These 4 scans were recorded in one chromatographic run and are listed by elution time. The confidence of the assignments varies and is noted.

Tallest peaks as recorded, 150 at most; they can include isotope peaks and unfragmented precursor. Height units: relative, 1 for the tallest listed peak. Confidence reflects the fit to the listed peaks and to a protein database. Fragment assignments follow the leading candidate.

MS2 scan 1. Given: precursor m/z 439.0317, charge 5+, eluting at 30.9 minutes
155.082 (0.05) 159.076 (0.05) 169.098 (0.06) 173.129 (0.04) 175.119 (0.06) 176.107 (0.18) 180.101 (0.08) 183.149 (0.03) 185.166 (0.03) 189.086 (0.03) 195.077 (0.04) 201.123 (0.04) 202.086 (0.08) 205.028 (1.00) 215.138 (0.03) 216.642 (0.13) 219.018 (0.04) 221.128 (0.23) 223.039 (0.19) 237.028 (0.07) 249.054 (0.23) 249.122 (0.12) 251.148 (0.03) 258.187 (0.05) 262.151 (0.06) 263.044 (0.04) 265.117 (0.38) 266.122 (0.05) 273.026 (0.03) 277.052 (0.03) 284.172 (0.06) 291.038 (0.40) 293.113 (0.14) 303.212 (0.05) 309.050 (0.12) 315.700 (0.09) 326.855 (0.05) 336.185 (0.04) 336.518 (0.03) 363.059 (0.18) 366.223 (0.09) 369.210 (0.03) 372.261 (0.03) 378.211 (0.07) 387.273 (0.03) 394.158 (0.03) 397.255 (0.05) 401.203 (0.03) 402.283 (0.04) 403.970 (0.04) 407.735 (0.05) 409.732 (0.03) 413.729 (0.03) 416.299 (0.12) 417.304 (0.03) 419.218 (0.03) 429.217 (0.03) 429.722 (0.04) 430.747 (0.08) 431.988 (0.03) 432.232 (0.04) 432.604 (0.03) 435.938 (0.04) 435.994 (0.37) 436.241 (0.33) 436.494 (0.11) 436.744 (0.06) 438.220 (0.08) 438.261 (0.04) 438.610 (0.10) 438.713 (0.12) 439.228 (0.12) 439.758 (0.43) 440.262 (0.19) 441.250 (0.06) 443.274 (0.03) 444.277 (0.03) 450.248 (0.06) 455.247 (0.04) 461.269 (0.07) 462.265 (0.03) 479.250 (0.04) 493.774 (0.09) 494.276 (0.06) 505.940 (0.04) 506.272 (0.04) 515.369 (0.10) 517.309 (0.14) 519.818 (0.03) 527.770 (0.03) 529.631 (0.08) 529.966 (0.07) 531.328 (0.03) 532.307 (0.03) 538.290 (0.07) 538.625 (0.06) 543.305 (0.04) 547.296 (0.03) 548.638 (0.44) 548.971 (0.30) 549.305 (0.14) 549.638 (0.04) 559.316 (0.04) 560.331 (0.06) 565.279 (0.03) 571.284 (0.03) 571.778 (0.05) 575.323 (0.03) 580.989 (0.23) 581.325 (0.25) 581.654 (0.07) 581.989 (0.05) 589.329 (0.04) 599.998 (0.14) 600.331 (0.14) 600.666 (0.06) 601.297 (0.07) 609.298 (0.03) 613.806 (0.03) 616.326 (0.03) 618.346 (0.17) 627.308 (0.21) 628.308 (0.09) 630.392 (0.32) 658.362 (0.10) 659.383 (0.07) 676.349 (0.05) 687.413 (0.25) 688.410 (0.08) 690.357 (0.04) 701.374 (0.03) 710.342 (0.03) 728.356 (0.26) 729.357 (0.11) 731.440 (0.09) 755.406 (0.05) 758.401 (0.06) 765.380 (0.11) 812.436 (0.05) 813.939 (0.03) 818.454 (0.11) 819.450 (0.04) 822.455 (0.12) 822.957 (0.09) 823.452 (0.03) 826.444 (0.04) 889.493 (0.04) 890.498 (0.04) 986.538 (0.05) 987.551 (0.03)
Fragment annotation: 548.64 -> y16+++, 265.12 -> a2, 436.24 -> y8-H2O++, 630.39 -> y5, 548.97 -> y16+++ iso1, 581.33 -> y17+++ iso1, 687.41 -> y6, 580.99 -> y17+++, 549.31 -> y16+++ iso2, 293.11 -> b2, 600.00 -> y18+++, 600.33 -> y18+++ iso1, 416.30 -> y3, 822.46 -> y16++, 818.45 -> y7, 515.37 -> y4, 822.96 -> y16++ iso1, 315.70 -> y5++, 493.77 -> y9++, 688.41 -> y6 iso1, 529.63 -> y15+++, 529.97 -> y15+++ iso1, 581.65 -> y17+++ iso2, 494.28 -> y9++ iso1, 436.74 -> y8-H2O++ iso1, 600.67 -> y18+++ iso2, 581.99 -> y17+++ iso3, 986.54 -> y9, 258.19 -> y4++, 266.12 -> a2 iso1, 303.21 -> y2, 889.49 -> y8, 549.64 -> y16+++ iso3, 890.50 -> y8 iso1, 409.73 -> y7++, 823.45 -> y16++ iso2, 417.30 -> y3 iso1, 813.94 -> y16-NH3++, 394.16 -> b3, 443.27 -> internal-SR(me)GK
Hits:
1) YETGPGGTSR(me)GKPAMGDVLRK (65%)
2) YETGPGGTSRGK(me)PAMGDVLRK (20%)
Localization is not certain.
Protein's organism: Mus musculus

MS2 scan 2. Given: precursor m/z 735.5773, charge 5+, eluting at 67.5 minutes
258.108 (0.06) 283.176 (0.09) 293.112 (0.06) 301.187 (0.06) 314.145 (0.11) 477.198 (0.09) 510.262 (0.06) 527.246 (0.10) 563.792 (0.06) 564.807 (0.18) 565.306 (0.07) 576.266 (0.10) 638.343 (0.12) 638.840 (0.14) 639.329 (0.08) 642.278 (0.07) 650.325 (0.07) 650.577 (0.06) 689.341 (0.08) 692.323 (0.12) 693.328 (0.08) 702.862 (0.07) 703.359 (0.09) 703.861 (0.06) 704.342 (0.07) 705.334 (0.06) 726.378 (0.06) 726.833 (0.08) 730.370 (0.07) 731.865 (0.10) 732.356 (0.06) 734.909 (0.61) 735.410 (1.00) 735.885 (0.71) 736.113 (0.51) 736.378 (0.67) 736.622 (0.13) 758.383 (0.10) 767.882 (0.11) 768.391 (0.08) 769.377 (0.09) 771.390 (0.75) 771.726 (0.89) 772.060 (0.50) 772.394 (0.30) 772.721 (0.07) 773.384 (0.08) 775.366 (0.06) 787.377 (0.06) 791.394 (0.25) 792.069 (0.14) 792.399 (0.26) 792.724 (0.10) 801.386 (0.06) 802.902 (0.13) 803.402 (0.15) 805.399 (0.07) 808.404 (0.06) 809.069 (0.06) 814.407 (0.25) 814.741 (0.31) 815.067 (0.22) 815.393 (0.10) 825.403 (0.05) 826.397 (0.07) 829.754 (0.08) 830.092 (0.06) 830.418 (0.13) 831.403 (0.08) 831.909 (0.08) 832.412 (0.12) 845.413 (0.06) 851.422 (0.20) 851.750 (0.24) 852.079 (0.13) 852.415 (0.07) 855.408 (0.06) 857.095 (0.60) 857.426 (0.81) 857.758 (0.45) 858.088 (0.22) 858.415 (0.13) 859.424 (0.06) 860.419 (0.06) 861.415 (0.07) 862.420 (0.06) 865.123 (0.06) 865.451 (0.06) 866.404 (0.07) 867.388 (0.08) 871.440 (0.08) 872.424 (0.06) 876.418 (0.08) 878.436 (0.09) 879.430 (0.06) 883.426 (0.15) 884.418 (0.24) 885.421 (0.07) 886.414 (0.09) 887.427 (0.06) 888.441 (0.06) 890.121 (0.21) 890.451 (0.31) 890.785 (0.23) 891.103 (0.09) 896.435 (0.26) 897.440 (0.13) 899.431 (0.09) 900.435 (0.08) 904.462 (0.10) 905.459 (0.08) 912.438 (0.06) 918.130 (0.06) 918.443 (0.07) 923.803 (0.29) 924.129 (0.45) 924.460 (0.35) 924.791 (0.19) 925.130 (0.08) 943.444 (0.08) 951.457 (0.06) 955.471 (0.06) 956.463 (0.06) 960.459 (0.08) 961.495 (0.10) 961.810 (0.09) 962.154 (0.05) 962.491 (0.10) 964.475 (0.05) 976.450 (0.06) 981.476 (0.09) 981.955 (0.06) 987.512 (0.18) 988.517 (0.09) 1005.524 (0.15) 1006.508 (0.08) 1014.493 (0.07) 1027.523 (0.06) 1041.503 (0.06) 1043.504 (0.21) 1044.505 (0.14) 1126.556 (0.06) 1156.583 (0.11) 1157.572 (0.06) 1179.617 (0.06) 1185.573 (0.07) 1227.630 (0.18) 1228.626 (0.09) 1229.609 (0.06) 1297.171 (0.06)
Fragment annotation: 771.73 -> y20+++ iso1, 857.43 -> y22+++ iso1, 771.39 -> y20+++, 857.10 -> y22+++, 772.06 -> y20+++ iso2, 857.76 -> y22+++ iso2, 890.45 -> y23+++ iso1, 814.74 -> y21+++ iso1, 772.39 -> y20+++ iso3, 923.80 -> y24+++, 792.40 -> b7 iso1, 814.41 -> y21+++, 791.39 -> b7, 890.79 -> y23+++ iso2, 858.09 -> y22+++ iso3, 890.12 -> y23+++, 851.42 -> y15-H2O++, 987.51 -> b9-H2O, 564.81 -> y10++, 1005.52 -> b9, 803.40 -> y14++ iso1, 638.84 -> y11++ iso1, 802.90 -> y14++, 692.32 -> b6, 638.34 -> y11++, 1156.58 -> y20++, 576.27 -> internal-PSYEV, 961.50 -> y25+++, 758.38 -> y13-H2O++, 904.46 -> b8, 477.20 -> internal-PSYE, 703.36 -> y12++ iso1, 981.48 -> y17++, 988.52 -> b9-H2O iso1, 693.33 -> b6 iso1, 905.46 -> b8 iso1, 773.38 -> b7-H2O, 702.86 -> y12++, 565.31 -> y10++ iso1, 703.86 -> y12++ iso2, 1126.56 -> b20-NH3++, 860.42 -> y15++
Hits:
1) SKPSYEVLTVQEPPRIEDAEEFPNLSVASERR at M+1 (90%)
Mods: none
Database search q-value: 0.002
Protein's organism: Mus musculus

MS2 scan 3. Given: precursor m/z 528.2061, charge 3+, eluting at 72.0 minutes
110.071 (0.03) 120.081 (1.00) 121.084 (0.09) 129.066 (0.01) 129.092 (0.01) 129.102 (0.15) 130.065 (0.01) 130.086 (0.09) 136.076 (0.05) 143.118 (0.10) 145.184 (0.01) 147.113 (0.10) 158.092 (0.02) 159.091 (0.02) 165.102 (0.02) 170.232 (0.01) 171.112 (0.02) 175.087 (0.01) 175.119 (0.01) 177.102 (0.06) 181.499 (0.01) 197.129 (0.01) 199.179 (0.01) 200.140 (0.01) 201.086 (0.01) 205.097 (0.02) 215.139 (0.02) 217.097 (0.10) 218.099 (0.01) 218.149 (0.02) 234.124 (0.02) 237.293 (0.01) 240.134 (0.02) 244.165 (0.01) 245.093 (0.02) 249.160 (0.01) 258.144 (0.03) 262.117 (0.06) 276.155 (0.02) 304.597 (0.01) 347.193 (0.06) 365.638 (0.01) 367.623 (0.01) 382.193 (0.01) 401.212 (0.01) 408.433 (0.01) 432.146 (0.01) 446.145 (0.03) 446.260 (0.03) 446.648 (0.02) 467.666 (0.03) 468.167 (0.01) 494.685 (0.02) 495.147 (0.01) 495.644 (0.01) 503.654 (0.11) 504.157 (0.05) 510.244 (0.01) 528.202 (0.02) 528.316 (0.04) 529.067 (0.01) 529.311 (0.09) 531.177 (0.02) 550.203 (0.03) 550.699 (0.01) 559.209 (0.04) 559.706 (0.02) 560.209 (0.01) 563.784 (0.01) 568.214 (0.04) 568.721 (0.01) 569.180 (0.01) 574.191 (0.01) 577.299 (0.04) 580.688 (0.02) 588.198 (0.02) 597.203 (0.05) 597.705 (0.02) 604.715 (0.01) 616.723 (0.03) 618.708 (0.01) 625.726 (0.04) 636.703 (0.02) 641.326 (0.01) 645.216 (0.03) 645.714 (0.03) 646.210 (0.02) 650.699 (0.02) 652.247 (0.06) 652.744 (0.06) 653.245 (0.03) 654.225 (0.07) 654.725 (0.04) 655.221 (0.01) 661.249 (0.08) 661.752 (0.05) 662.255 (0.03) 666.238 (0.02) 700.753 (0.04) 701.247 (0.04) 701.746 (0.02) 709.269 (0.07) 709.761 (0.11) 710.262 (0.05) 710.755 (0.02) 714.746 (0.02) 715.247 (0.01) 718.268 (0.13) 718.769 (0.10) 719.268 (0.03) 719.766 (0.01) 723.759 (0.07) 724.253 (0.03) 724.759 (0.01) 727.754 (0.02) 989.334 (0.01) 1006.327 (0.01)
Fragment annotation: 120.08 -> immonium F, 129.10 -> y1-H2O, 718.27 -> y12++, 709.76 -> y12-NH3++, 718.77 -> y12++ iso1, 147.11 -> y1, 143.12 -> internal-VA-CO, 130.09 -> y1-NH3, 121.08 -> immonium F iso1, 661.25 -> y11++, 709.27 -> y12-H2O++, 652.74 -> y11-NH3++, 262.12 -> b2, 652.25 -> y11-H2O++, 347.19 -> y3, 710.26 -> y12-NH3++ iso1, 661.75 -> y11++ iso1, 625.73 -> y10++, 559.21 -> b5-H2O, 568.21 -> y9++, 577.30 -> y5, 446.26 -> y4, 719.27 -> y12++ iso2, 616.72 -> y10-H2O++, 662.26 -> y11++ iso2, 653.25 -> y11-NH3++ iso1, 258.14 -> y2-H2O, 245.09 -> b2-NH3, 276.16 -> y2, 528.20 -> prec+++, 171.11 -> internal-VA, 494.69 -> y8-H2O++, 234.12 -> a2, 719.77 -> y12++ iso3, 560.21 -> b5-H2O iso1, 201.09 -> internal-AE, 365.64 -> y6++, 568.72 -> y9++ iso1
Hits:
1) FNADEFEDMVAEK + a calcium ion in place of two protons (+37.947 Da) (site open) (90%)

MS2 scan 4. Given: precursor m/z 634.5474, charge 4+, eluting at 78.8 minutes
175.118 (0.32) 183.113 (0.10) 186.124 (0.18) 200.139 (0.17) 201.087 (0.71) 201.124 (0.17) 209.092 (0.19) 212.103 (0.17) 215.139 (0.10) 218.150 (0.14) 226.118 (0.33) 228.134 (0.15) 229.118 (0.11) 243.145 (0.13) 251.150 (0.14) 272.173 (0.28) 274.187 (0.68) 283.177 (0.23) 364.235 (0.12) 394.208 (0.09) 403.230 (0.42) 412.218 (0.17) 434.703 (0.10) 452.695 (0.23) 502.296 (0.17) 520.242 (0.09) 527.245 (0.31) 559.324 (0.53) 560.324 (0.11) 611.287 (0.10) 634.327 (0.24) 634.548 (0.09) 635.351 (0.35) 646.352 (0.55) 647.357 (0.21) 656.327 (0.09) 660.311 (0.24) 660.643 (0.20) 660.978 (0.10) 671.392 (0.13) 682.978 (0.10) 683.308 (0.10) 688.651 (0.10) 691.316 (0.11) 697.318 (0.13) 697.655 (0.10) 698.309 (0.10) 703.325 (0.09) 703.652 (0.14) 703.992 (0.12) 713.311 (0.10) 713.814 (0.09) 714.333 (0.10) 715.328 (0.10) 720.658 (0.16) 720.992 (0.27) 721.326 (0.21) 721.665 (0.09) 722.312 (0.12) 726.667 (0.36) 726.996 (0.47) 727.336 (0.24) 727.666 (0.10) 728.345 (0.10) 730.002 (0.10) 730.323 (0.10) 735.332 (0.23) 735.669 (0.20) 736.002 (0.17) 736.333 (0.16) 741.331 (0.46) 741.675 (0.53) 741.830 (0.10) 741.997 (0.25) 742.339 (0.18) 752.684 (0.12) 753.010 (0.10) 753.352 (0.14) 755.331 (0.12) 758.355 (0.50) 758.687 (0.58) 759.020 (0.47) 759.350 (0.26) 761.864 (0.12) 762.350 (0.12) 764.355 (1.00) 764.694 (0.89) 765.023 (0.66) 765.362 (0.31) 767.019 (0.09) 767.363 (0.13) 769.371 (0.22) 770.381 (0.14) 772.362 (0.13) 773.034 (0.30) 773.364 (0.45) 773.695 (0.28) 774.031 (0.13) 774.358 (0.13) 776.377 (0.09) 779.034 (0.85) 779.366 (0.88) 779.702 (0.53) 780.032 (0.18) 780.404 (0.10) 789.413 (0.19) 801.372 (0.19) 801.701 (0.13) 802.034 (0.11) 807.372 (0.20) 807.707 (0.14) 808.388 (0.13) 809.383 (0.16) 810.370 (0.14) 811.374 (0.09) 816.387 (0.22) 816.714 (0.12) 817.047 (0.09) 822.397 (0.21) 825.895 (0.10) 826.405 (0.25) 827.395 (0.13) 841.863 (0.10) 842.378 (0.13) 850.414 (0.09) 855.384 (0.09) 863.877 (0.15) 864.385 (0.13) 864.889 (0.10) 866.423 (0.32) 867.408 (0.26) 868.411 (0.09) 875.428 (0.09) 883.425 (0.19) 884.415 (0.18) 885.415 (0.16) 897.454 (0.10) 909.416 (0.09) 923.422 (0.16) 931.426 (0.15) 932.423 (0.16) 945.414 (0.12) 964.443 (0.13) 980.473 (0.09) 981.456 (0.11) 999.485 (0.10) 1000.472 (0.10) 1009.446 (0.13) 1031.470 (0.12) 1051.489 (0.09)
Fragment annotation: no assignments
Hits: none found

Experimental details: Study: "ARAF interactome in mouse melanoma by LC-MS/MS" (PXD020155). Species sampled: Mus musculus. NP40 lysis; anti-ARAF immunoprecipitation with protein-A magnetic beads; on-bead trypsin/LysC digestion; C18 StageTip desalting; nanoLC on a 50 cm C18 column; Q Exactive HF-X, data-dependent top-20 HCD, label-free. Conditions of this sample: strain: NRAS-mutated mouse melanoma cells; material: cultured melanoma cells; medium: HAM F-12 with 10% fetal bovine serum; extract: anti-ARAF immunoprecipitation, on-bead tryptic digest. Digest: trypsin. Peptides were fragmented with HCD and the spectra were recorded on Q Exactive HF-X.